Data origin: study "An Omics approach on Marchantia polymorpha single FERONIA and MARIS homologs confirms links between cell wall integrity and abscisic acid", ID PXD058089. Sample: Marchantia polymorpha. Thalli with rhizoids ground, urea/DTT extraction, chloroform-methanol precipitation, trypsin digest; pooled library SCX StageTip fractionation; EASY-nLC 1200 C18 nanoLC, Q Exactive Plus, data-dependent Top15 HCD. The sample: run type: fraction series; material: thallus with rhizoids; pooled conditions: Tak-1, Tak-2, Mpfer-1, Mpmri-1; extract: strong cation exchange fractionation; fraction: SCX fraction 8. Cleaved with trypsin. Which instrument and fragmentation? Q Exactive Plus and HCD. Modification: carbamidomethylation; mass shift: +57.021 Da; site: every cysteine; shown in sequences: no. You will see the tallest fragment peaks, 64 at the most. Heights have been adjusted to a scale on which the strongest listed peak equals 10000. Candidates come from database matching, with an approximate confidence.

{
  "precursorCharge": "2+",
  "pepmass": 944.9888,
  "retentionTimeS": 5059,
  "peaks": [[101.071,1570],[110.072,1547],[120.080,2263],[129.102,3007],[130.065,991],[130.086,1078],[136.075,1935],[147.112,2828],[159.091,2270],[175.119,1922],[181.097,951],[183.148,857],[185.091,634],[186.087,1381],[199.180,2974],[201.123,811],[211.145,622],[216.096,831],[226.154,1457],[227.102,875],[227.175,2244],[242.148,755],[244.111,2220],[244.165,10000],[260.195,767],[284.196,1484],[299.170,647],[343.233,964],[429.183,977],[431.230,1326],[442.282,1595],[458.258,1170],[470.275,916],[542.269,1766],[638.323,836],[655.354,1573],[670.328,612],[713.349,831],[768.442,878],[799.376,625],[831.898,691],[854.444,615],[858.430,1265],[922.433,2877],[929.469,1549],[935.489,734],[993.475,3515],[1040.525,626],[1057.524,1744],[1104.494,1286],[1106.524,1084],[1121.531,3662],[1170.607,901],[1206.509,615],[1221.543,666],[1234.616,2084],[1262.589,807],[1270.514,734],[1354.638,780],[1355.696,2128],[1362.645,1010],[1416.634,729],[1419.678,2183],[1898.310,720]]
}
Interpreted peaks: 147.112 y(1) +K, 244.165 y(2) +P, 343.233 y(3) +V, 458.258 y(4) +D, 922.433 y(8), 993.475 y(9) +A, 1121.531 y(10) +Q, 1234.616 y(11) +I, 1419.678 y(13) +GQ, 831.898 y(15) 2+ +GW, 227.175 b(2) +LI, 284.196 b(3) +G, 470.275 b(4) +W, 655.354 b(6) +GQ, 768.442 b(7) +I, 129.102 y(1)-H2O, 130.086 y(1)-NH3, 226.154 y(2)-H2O, 858.430 y(8)-CH4SO, 929.469 y(9)-CH4SO, 1057.524 y(10)-CH4SO, 1104.494 y(10)-NH3, 1170.607 y(11)-CH4SO, 1355.696 y(13)-CH4SO, 638.323 b(6)-NH3, 199.180 a(2), 442.282 a(4), 186.087 int GQ, 242.148 int QI, 299.170 int GQI, 101.071 imm(Q), 159.091 imm(W)
Best candidate: LIGWGQIQAGM[Oxidation]M[Oxidation]LDVPK (0.99)
Chemical formula: C84H137N21O24S2
Measured neutral mass: 1887.963 Da
Order taken from the database: G5-Q6, G10-L13